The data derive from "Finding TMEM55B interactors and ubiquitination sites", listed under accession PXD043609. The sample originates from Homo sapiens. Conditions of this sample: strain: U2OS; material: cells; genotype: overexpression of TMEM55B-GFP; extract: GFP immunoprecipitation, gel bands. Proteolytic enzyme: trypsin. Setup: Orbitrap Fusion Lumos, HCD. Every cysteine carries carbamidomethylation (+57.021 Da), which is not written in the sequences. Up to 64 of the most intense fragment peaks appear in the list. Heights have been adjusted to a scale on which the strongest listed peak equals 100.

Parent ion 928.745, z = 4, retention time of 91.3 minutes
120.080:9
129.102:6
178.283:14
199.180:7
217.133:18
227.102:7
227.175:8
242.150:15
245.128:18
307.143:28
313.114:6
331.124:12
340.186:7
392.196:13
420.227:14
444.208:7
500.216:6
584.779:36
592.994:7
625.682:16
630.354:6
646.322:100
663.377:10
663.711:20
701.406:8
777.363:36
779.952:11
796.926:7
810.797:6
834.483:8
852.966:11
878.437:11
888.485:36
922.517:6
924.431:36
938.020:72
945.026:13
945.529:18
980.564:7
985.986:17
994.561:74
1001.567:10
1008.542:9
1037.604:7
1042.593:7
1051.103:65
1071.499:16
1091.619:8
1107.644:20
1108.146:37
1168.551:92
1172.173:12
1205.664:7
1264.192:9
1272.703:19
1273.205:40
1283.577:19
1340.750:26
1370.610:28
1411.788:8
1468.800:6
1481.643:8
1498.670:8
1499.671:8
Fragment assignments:
307.143 → y(2) +CK
420.227 → y(3) +I
646.322 → y(5) +PE
777.363 → y(6) +M
924.431 → y(7) +F
1071.499 → y(8) +F
1168.551 → y(9) +P
584.779 → y(9)(2+)
1283.577 → y(10) +D
1370.610 → y(11) +S
1498.670 → y(12) +Q
834.483 → b(7)
1091.619 → b(10) +SGL
1205.664 → b(11) +N
852.966 → b(15)(2+)
888.485 → b(16)(2+) +A
938.020 → b(17)(2+) +V
625.682 → b(17)(3+)
994.561 → b(18)(2+) +L
663.377 → b(18)(3+)
1051.103 → b(19)(2+) +L
1107.644 → b(20)(2+) +L
1272.703 → b(23)(2+) +QSD
129.102 → y(1)-H2O
1481.643 → y(12)-NH3
1042.593 → b(19)-NH3(2+)
1264.192 → b(23)-NH3(2+)
199.180 → int LL-CO
217.133 → int PF-CO
227.102 → int PE
227.175 → int LL
242.150 → int LQ
245.128 → int PF
313.114 → int QSD-H2O
331.124 → int QSD
340.186 → int PEI
392.196 → int PFF
444.208 → int LQSD
500.216 → int PEIC
120.080 → imm F
663.711 → b(18)(3+) isotope
1108.146 → b(20)(2+) isotope
1273.205 → b(23)(2+) isotope
1499.671 → y(12) isotope
Likeliest peptide: VLKNHELSGLNKEELAVLLLQSDPFFMPEICK
Chance of being right: 0.99
Matched intensity: 83%; Organism: Homo sapiens; Precursor neutral mass: 3710.951 Da; Order taken from the database: V1-L7, S8-L10, K12-L15, P28-E29, C31-K32